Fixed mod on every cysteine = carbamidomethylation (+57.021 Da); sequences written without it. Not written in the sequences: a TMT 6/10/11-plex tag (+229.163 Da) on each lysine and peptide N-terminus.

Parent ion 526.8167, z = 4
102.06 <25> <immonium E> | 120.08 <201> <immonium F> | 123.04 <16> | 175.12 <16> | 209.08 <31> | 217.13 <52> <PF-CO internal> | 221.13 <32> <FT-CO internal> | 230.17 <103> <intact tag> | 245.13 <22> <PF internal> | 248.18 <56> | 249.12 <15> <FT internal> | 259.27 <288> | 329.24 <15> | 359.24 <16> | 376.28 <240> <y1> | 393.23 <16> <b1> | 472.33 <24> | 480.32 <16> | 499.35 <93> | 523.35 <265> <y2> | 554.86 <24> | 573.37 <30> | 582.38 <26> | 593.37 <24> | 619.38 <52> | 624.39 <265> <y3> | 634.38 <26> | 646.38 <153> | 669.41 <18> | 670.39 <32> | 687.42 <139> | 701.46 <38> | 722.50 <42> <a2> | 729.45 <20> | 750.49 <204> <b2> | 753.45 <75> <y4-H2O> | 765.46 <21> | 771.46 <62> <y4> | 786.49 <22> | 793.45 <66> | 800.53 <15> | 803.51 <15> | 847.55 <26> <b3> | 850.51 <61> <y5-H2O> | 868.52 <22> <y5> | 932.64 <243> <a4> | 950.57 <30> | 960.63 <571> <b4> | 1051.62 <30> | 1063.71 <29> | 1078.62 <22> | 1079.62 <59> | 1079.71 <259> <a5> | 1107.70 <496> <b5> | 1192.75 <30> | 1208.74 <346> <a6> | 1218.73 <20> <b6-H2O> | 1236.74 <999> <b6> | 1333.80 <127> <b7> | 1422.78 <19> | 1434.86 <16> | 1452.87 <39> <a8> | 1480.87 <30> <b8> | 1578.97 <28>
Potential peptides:
1. YKPLFEPFTFK, 99%
Elemental formula: C97[13C]12H161N16[15N]3O22; Precursor mass error: -0.0 ppm

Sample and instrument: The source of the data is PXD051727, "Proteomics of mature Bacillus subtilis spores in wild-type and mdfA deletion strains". The sample analysed here came from Bacillus subtilis PY79. Sample details: strain: PY79; material: mature spores; extract: high pH reversed-phase peptide fraction; fraction: 8. Enzyme used for proteolysis: trypsin. For these measurements the instrument was Orbitrap Fusion.